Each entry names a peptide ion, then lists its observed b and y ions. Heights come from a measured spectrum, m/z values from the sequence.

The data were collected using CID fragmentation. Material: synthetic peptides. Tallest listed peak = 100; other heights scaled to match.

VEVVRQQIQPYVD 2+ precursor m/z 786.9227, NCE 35
233.113 2 y2
427.255 1 b4
493.229 51 y4
540.812 3 b9 2+
573.799 1 y9 2+
583.356 6 b5
589.338 3 b10 2+
621.288 17 y5
623.333 1 y10 2+
670.870 25 b11 2+
672.867 4 y11 2+
711.415 15 b6
720.404 100 b12 2+
734.372 3 y6
737.388 4 y12 2+
839.473 5 b7
952.557 21 b8
990.489 2 y8
1080.616 75 b9
1146.590 2 y9
1245.659 1 y10
1340.732 1 b11

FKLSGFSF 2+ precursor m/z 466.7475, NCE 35
166.086 48 y1
253.118 57 y2
276.171 43 b2
384.208 9 b7 2+
389.255 26 b3
400.187 9 y3
457.208 100 y4
476.287 48 b4
533.308 4 b5
544.240 13 y5
657.324 61 y6
680.377 61 b6
767.409 78 b7
785.419 13 y7

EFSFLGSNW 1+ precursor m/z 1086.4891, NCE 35
319.140 7 y2
364.150 5 b3
406.172 2 y3
463.194 15 y4
511.219 6 b4
576.278 70 y5
624.303 43 b5
681.324 24 b6
723.346 46 y6
768.356 22 b7
810.378 50 y7
882.399 100 b8

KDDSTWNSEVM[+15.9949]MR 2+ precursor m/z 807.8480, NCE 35
306.159 8 y2
359.156 31 b3
453.195 31 y3
547.236 15 b5
552.263 31 y4
681.306 31 y5
733.315 38 b6
743.800 15 y12 2+
768.338 100 y6
847.358 15 b7
882.381 85 y7
1063.433 23 b9
1068.460 69 y8
1162.501 23 b10
1169.508 23 y9
1256.540 54 y10
1371.567 31 y11
1486.594 38 y12

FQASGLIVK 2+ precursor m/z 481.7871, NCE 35
246.181 2 y2
276.134 52 b2
347.171 10 b3
359.265 2 y3
434.203 2 b4
529.371 5 y5
616.403 22 y6
687.440 100 y7
717.393 1 b7
815.499 2 y8
816.461 3 b8

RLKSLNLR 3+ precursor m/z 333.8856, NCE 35
175.119 15 y1
199.647 1 b3 2+
201.627 10 y3 2+
243.163 13 b4 2+
258.169 6 y4 2+
270.192 19 b2
288.203 37 y2
299.705 12 b5 2+
301.685 5 y5 2+
365.732 3 y6 2+
398.287 72 b3
402.246 100 y3
413.269 8 b7 2+
422.274 9 y7 2+
485.319 4 b4
515.330 21 y4
598.404 1 b5
602.362 13 y5

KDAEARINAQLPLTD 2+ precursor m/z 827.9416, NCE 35
444.209 2 b4
445.229 36 y4
549.289 2 b10 2+
558.313 13 y5
605.831 10 b11 2+
606.341 6 y11 2+
654.357 16 b12 2+
670.862 2 y12 2+
671.347 5 b6
686.372 3 y6
706.381 3 y13 2+
710.899 40 b13 2+
757.409 3 y7
761.423 59 b14 2+
763.894 6 y14 2+
784.431 7 b7
871.452 2 y8
898.474 7 b8
969.511 8 b9
1097.570 23 b10
1140.637 2 y10
1210.654 100 b11
1211.674 53 y11
1340.717 1 y12
1411.754 6 y13
1526.781 3 y14

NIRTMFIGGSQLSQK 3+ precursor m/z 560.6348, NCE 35
192.621 2 b3 2+
228.134 4 b2
243.145 4 b4 2+
275.171 8 y2
302.177 4 y5 2+
345.693 7 y6 2+
362.203 50 y3
374.203 16 y7 2+
382.200 14 b6 2+
384.235 3 b3
402.714 41 y8 2+
438.742 100 b7 2+
459.256 25 y9 2+
467.252 50 b8 2+
475.287 36 y4
485.283 9 b4
495.763 29 b9 2+
532.790 82 y10 2+
539.279 18 b10 2+
598.311 5 y11 2+
603.346 49 y5
616.324 14 b5
648.834 6 y12 2+
659.850 69 b12 2+
690.378 44 y6
703.366 30 b13 2+
726.885 52 y13 2+
747.400 39 y7
763.392 51 b6
767.396 66 b14 2+
783.427 11 y14 2+
804.421 99 y8
876.476 37 b7
917.505 7 y9
933.497 6 b8
990.519 4 b9

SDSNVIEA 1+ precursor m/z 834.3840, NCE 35
332.182 3 y3
404.141 3 b4
431.250 1 y4
503.210 83 b5
616.294 100 b6
632.325 9 y6
745.336 93 b7

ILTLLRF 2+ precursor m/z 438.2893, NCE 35
166.086 10 y1
227.175 42 b2
322.187 5 y2
325.205 29 y5 2+
328.223 10 b3
355.750 16 b6 2+
381.747 4 y6 2+
435.271 1 y3
548.355 10 y4
554.391 3 b5
649.403 100 y5
710.492 20 b6
762.487 3 y6

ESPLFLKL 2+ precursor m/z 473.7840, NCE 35
217.082 5 b2
260.197 100 y2
365.747 71 y6 2+
373.281 75 y3
408.237 15 b7 2+
409.263 50 y7 2+
427.219 2 b4
520.349 46 y4
574.287 2 b5
633.433 3 y5
687.371 6 b6
730.486 21 y6
815.466 10 b7